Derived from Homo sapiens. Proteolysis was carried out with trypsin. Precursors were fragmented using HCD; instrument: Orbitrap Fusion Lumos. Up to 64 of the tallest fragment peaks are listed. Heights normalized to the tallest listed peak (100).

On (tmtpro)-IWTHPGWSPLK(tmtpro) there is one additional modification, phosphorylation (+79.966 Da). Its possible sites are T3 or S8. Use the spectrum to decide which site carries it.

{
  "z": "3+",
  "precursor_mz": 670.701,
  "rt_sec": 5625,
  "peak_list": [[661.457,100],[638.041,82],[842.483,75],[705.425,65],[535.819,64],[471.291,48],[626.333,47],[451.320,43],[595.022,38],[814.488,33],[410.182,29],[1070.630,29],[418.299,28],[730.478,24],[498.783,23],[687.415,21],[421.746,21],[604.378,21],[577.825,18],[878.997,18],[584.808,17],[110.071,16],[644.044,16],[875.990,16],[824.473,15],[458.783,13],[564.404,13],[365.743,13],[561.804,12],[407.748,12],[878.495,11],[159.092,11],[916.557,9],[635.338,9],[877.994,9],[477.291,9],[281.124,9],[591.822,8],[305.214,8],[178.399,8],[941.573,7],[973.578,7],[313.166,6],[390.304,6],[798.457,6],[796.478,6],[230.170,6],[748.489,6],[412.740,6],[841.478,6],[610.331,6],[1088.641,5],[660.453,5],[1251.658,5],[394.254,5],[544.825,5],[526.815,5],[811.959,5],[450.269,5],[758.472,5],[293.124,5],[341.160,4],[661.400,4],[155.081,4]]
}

Modification site S8, peptide (tmtpro)-IWTHPGWS(ph)PLK(tmtpro). The signal assigned to b6++ at 498.783, b3 at 705.425 and b4 at 842.483 is compatible with S8 and not with T3.

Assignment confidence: 99%
Fragment ions: y1 = 451.320; y2 = 564.404; y3 = 661.457; y7++ = 584.808; b1 = 418.299; b2 = 604.378; b3 = 705.425; b4 = 842.483; b4++ = 421.746; b6++ = 498.783; b7++ = 591.822; y4-H3PO4 = 730.478; y4-H3PO4++ = 365.743; y5-H3PO4 = 916.557; y5-H3PO4++ = 458.783; y6-H3PO4 = 973.578; y7-H3PO4 = 1070.630; y7-H3PO4++ = 535.819; b3-H2O = 687.415; b4-H2O = 824.473; b4-H2O++ = 412.740; b8-H3PO4 = 1251.658; b8-H3PO4++ = 626.333; a1 = 390.304; a4 = 814.488; p-H3PO4+++ = 638.041; int. PG = 155.081; int. PGW = 341.160; immonium H = 110.071; immonium W = 159.092; cleaved tag = 305.214